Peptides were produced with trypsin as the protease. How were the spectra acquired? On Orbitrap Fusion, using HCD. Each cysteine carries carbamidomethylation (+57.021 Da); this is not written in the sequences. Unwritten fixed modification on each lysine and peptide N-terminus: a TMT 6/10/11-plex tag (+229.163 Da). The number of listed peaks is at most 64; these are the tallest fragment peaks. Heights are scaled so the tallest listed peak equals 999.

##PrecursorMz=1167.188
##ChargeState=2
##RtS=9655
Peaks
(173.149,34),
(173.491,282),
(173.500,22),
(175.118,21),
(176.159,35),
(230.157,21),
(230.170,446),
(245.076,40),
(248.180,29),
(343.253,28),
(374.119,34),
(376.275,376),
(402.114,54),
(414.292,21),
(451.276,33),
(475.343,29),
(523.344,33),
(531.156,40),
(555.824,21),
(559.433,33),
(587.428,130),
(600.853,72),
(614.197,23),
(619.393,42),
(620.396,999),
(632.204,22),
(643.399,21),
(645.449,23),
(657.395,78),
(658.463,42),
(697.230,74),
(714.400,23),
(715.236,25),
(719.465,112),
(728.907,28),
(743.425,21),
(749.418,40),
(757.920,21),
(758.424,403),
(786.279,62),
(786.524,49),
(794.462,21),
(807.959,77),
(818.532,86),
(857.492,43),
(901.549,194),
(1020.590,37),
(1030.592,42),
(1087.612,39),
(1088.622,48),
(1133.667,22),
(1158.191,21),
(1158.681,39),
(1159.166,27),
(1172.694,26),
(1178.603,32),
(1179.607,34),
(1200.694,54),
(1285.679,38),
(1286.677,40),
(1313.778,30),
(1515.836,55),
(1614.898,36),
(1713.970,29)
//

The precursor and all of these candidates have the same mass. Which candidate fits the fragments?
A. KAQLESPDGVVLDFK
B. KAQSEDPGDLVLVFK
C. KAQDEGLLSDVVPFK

(C)

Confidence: 99%
Fragment annotation: 376.275: y1, 523.344: y2, 620.396: y3, 719.465: y4, 818.532: y5, 1020.590: y7, 1133.667: y8, 587.428: b1, 658.463: b2, 786.524: b3, 901.549: b4, 1030.592: b5, 1087.612: b6, 1200.694: b7, 600.853: b7^2+, 1313.778: b8, 657.395: b8^2+, 1515.836: b10, 758.424: b10^2+, 1614.898: b11, 807.959: b11^2+, 1713.970: b12, 857.492: b12^2+, 749.418: b10-18^2+, 559.433: a1, 1158.191: precursor-18^2+, 1158.681: precursor-17^2+, 245.076: DE internal, 230.170: tag ion, 1088.622: b6 M+1